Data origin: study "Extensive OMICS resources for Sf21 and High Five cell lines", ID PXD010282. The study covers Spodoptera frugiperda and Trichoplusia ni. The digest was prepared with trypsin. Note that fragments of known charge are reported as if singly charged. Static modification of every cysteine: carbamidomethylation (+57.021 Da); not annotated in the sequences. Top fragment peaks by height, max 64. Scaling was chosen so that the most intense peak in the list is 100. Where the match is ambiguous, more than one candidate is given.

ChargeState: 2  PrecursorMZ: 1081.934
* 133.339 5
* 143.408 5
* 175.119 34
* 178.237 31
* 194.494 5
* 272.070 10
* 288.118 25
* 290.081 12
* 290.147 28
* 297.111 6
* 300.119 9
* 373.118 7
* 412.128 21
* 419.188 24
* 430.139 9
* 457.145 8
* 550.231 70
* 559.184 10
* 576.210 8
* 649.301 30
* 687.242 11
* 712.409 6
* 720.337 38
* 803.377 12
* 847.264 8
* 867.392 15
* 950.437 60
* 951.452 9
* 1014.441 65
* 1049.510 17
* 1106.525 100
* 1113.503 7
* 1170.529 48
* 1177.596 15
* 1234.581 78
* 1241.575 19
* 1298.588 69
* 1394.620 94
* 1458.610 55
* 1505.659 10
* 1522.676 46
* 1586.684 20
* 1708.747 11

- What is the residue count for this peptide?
  Peptide length = 19 residues.

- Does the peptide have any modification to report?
  Yes, it bears oxidation on M13.

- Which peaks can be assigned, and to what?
  175.119 = y(1), 290.147 = y(2), 419.188 = y(3), 550.231 = y(4), 649.301 = y(5), 720.337 = y(6), 1014.441 = y(8), 1113.503 = y(9), 1170.529 = y(10), 1241.575 = y(11), 1298.588 = y(12), 1458.610 = y(13), 1586.684 = y(14), 290.081 = b(2), 803.377 = y(7)-CH4SO, 950.437 = y(8)-CH4SO, 1049.510 = y(9)-CH4SO, 1106.525 = y(10)-CH4SO, 1394.620 = y(13)-CH4SO, 1522.676 = y(14)-CH4SO, 1708.747 = y(16)-CH4SO, 272.070 = b(2)-H2O, 373.118 = b(3)-H2O, 430.139 = b(4)-H2O, 559.184 = b(5)-H2O, 687.242 = b(6)-H2O, 847.264 = b(7)-H2O, 288.118 = int TGE

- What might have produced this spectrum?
  ECTGEQCGAGVFM(+15.99)AVMEDR
Estimated confidence: 0.99

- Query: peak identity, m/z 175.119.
  The identity of the m/z 175.119 peak is y(1): the last residue (R), charge 1+.